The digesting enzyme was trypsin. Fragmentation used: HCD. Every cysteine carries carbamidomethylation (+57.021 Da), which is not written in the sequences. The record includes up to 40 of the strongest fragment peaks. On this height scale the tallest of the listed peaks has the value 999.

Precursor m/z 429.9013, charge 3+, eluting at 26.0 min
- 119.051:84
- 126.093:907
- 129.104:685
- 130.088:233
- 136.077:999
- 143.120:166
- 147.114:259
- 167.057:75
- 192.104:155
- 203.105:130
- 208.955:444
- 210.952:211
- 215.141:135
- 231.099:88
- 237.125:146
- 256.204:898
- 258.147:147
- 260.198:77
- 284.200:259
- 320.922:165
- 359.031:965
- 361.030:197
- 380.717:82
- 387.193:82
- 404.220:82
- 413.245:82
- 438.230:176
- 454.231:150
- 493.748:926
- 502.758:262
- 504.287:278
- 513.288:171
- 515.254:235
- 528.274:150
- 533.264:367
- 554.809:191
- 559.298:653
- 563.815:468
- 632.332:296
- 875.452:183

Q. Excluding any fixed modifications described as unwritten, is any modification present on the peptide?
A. Yes. On the peptide: acetylation on the N-terminus.

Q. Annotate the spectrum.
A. 129.10 y1-H2O, 130.09 y1-NH3, 143.12 a1, 147.11 y1, 256.20 a2, 258.15 y2-H2O, 284.20 b2, 380.72 y6^2, 387.19 y3-NH3, 404.22 y3, 413.25 b3, 438.23 y7^2, 493.75 y8-H2O^2, 502.76 y8^2, 515.25 y4-H2O, 528.27 b4, 533.26 y4, 559.30 y9^2, 632.33 y5, 875.45 y7

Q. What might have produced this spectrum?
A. (ac)-KLEDKVEQEK
Est. probability: 0.98